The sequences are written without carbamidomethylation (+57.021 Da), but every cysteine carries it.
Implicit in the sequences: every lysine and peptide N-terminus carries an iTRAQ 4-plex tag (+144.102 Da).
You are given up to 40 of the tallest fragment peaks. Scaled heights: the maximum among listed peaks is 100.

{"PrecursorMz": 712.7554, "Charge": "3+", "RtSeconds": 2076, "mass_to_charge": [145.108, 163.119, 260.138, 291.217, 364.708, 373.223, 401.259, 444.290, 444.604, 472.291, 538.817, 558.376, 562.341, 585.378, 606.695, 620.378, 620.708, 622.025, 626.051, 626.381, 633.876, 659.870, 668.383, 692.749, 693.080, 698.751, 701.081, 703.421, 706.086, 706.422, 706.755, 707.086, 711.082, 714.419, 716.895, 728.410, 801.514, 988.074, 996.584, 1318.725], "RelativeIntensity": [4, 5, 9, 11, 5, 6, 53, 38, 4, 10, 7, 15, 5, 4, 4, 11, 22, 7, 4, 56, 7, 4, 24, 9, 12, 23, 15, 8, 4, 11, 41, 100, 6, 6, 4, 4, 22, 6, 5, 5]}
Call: DLVIERPRPDSRPAVK
Probability: 0.99
PTMs: only the fixed ones; Chemical formula: C88[13C]6H162N28[15N]2O26; Monoisotopic mass: 2135.2419 Da; Share of listed intensity explained: 65%; Bonds covered: 10 of 15; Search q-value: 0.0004; Source protein: Protein PRRC2C (PRRC2C, Q9Y520); Taxon: Homo sapiens; Residues whose order the peaks leave open: P7-R8, P9-D10, S11-R12, P13-V15
Marked peaks: 291.22 [y1 +K], 558.38 [y4 +PAV], 801.51 [y6 +SR], 401.26 [y6 2+], 633.88 [y10 2+], 626.38 [y15 3+], 260.14 [b1 +D], 373.22 [b2 +L], 472.29 [b3 +V], 585.38 [b4 +I], 714.42 [b5 +E], 562.34 [b8 2+ +RPR], 668.38 [b10 2+ +PD], 703.42 [y11-NH3 2+], 1318.73 [b10-NH3], 659.87 [b10-NH3 2+], 706.76 [precursor-H2O 3+], 707.09 [precursor-NH3 3+]

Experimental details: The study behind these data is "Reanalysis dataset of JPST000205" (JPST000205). Sample species: Homo sapiens. The sample: strain: HCT116; material: cells; health: colorectal cancer; itraq mix: metastatic clone (116, 117) vs non-metastatic parent clone (114, 115). The proteins were cleaved with trypsin. The mass spectrometer used for acquisition was LTQ Orbitrap Velos.